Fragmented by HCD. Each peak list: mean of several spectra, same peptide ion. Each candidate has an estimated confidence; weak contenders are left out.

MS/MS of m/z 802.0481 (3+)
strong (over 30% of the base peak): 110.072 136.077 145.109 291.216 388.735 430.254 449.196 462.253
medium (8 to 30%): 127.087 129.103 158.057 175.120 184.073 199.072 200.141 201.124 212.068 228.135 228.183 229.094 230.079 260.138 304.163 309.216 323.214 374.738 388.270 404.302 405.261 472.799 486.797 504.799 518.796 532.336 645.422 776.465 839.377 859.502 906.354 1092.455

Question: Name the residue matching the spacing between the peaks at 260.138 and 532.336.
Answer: Delta = 272.198; match: lysine (K) with an iTRAQ 4-plex tag (residue mass 272.197).

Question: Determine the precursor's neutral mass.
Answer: Computed: 2403.122 Da. Method: (m/z − 1.00728) × 3.

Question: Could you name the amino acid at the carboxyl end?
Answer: Arginine (R).

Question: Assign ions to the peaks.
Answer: 175.120 (y1 +R); 449.196 (y3 +NC[Carbamidomethyl]); 906.354 (y7); 1092.455 (y9 +SV); 260.138 (b1 +[iTRAQ4plex]-D); 532.336 (b2 +K[iTRAQ4plex]); 645.422 (b3 +L); 323.214 (b3 2+); 776.465 (b4 +M); 388.735 (b4 2+); 462.253 (b5 2+ +M[Oxidation]); 518.796 (b6 2+ +L); 859.502 (b5-CH4SO); 145.109 (intact tag)

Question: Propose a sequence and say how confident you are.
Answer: {"[iTRAQ4plex]-DK[iTRAQ4plex]LMM[Oxidation]LFESVNNNDNC[Carbamidomethyl]R": "98%"}

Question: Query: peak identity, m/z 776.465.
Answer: The signal at m/z 776.465 corresponds to b4, namely the first 4 residues (DKLM), charge 1+.

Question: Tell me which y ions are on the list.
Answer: y1, y3, y7 and y9.